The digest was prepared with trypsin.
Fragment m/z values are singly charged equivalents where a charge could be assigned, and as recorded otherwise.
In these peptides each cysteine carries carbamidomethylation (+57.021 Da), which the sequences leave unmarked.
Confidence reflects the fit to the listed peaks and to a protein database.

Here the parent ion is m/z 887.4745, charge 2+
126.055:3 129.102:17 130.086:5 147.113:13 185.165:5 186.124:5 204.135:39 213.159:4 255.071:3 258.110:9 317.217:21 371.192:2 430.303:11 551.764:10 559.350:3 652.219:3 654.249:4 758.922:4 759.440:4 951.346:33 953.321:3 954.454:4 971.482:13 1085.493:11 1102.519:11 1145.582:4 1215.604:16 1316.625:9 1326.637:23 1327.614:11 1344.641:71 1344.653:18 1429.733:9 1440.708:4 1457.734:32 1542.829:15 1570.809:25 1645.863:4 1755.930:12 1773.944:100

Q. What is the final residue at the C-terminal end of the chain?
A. It is lysine (K).

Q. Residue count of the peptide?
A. Peptide length = 15 residues.

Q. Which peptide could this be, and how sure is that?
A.
#1 QEILSREDMIELLGK	0.99

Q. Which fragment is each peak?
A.
129.102 → y1-H2O
130.086 → y1-NH3
147.113 → y1
186.124 → y2-H2O
204.135 → y2
258.110 → b2
317.217 → y3
371.192 → b3
430.303 → y4
551.764 → b9++
559.350 → y5
758.922 → y13++
954.454 → b8-NH3
971.482 → b8
1085.493 → b9-NH3
1102.519 → b9
1215.604 → b10
1326.637 → b11-H2O
1327.614 → b11-NH3
1344.641 → b11
1429.733 → a12
1440.708 → b12-NH3
1457.734 → b12
1570.809 → b13
1645.863 → y14
1773.944 → prec

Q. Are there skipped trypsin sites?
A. Number missed: 1, directly after R6.

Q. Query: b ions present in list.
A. b2, b3, b8, b9, b10, b11, b12 and b13.